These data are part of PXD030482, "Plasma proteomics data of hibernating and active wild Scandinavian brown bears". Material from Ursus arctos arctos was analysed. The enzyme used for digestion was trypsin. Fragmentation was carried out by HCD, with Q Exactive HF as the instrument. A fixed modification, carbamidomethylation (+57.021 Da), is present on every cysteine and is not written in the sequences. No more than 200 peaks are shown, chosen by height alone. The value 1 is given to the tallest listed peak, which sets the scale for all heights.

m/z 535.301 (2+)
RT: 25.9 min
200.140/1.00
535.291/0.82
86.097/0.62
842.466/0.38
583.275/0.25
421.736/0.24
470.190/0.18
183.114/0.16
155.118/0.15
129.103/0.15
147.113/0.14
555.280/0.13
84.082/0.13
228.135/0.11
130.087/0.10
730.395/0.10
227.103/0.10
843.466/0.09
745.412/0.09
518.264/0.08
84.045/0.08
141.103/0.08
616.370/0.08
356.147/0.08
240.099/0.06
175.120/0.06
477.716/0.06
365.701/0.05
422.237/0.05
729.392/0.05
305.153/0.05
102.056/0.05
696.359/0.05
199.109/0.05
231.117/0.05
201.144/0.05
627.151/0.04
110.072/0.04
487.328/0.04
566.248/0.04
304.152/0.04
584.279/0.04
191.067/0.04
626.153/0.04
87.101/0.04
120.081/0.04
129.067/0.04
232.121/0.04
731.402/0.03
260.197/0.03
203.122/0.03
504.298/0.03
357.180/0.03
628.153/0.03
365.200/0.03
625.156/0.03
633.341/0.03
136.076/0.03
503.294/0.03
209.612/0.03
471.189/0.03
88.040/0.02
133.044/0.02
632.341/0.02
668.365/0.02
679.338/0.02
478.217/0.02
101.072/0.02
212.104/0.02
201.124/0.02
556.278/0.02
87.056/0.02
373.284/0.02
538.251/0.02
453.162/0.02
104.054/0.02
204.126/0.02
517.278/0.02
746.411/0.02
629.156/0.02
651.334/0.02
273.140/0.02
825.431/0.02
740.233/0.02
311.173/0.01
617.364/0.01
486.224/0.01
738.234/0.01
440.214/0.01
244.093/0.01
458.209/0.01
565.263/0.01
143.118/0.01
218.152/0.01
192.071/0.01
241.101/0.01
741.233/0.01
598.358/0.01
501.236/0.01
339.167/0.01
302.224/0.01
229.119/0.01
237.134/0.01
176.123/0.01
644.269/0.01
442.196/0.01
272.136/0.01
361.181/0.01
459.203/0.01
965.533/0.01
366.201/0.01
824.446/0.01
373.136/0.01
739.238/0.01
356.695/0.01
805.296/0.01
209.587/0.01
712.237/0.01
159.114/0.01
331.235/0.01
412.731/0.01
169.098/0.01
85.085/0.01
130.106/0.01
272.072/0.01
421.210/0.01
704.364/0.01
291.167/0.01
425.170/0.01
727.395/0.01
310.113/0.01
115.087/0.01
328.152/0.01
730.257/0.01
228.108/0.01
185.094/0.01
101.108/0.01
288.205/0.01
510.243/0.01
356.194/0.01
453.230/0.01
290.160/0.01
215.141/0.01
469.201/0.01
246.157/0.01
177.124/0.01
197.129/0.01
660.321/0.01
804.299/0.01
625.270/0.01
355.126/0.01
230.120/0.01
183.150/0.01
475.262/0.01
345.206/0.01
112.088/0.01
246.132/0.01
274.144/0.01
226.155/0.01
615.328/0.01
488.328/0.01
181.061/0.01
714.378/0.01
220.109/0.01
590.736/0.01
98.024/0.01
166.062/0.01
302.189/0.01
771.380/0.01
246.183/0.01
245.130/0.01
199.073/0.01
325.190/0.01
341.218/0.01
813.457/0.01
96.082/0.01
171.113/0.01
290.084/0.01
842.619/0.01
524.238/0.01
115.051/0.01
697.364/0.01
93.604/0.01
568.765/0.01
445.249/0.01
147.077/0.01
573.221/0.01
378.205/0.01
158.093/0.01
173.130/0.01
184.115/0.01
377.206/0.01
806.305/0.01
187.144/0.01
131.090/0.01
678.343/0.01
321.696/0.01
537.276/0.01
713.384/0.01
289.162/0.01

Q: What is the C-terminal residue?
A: Lysine [K].

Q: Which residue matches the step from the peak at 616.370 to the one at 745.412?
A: The difference is 129.042, which corresponds to glutamate (E), residue mass 129.043.

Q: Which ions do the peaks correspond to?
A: 84.045 Imm-E-H2O | 84.082 Imm-K-NH3 | 85.085 Imm-K-NH3 isotope | 86.097 Imm-L/I | 87.056 a(1) | 87.101 Imm-L/I isotope | 101.108 Imm-K | 102.056 Imm-E | 129.103 y(1)-H2O | 130.087 y(1)-NH3 | 130.106 y(1)-H2O isotope | 131.090 y(1)-NH3 isotope | 147.113 y(1) | 199.109 int. PE-CO | 200.140 a(2) | 201.144 a(2) isotope | 227.103 int. PE | 228.108 int. PE isotope | 228.135 b(2) | 244.093 int. EN | 260.197 y(2) | 325.190 b(3) | 339.167 int. ENI-H2O | 341.218 int. NII | 355.126 int. EEN-H2O | 356.147 int. PEE | 357.180 int. ENI | 373.136 int. EEN | 373.284 y(3) | 412.731 y(7)-H2O^2+ | 421.736 y(7)^2+ | 422.237 y(7)^2+ isotope | 470.190 int. PEEN | 471.189 int. PEEN isotope | 486.224 int. EENI | 487.328 y(4) | 488.328 y(4) isotope | 555.280 a(5) | 565.263 b(5)-H2O | 566.248 b(5)-NH3 | 583.275 b(5) | 584.279 b(5) isotope | 598.358 y(5)-H2O | 616.370 y(5) | 696.359 int. PEENII | 697.364 int. PEENII isotope | 727.395 y(6)-H2O | 745.412 y(6) | 746.411 y(6) isotope | 842.466 y(7) | 843.466 y(7) isotope

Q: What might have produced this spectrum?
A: NIPEENIIK
Chance of being right: 0.99

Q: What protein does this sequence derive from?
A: Odorant-binding protein-like (LOC103666339, A0A8M1GSH3, Ursus maritimus), residues 191 to 199.